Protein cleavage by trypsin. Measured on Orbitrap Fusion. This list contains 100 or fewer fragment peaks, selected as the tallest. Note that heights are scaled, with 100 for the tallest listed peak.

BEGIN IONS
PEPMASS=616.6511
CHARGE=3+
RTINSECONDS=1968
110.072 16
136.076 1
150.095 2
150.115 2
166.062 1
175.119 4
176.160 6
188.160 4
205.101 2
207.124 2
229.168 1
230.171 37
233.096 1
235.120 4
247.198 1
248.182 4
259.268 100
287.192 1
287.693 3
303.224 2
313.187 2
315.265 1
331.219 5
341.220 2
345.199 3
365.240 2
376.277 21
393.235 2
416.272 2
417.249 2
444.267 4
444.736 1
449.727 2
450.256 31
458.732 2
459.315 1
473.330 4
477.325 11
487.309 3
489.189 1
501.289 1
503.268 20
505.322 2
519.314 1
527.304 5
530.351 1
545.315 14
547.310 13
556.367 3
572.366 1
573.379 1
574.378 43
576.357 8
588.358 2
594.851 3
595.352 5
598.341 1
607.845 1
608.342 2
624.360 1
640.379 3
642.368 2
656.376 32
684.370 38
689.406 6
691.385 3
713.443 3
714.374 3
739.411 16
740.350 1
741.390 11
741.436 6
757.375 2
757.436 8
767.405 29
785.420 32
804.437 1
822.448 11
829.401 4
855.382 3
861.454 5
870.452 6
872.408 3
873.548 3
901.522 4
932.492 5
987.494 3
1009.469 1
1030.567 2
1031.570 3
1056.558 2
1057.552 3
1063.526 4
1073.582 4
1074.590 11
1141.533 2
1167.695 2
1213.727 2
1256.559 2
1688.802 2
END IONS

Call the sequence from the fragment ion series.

The precursor sits at m/z 616.6511 with charge 3+, so the neutral mass is 1846.931 Da.

y series from the C-terminal end, starting value H2O + H+ (19.018):
y1 376.277: +357.259 = K(+229.16)
y2 477.325: +101.048 = T
y3 574.378: +97.053 = P
y4 689.406: +115.028 = D
y5 804.437: +115.031 = D
y6 861.454: +57.017 = G
y7 932.492: +71.038 = A
y8 1063.526: +131.034 = M
Remainder from the last y ion to MH+: 784.41 = an open gap

b series, reading in from the N-terminus, initial value a proton (1.007):
b1 393.235: +392.228 = Y with the terminal +229.16
b2 450.256: +57.021 = G
b3 547.310: +97.054 = P
b4 684.370: +137.060 = H
b5 785.420: +101.050 = T
b7 987.494: +202.074 = maybe A + M, or D + S; order not shown

It matches (+229.16)-YGPHTMAGDDPTK(+229.16), which is 1846.929 Da by calculation.

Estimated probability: 99%
Fragment ions: y1 +K(+229.16) = 376.277 | y2 +T = 477.325 | y3 +P = 574.378 | y3^2 = 287.693 | y4 +D = 689.406 | y5 +D = 804.437 | y6 +G = 861.454 | y7 +A = 932.492 | y8 +M = 1063.526 | b1 +(+229.16)-Y = 393.235 | b2 +G = 450.256 | b3 +P = 547.310 | b4 +H = 684.370 | b5 +T = 785.420 | b6^2 +M = 458.732 | b7 +A = 987.494 | y2-H2O = 459.315 | y3-H2O = 556.367 | b5-H2O = 767.405 | b6-H2O^2 = 449.727 | b9-H2O = 1141.533 | b10-H2O = 1256.559 | a1 = 365.240 | a3 = 519.314 | a4 = 656.376 | int. TM-CO = 205.101 | int. PH-CO = 207.124 | int. TM = 233.096 | int. PH = 235.120 | imm H = 110.072 | imm Y = 136.076 | tag ion = 230.171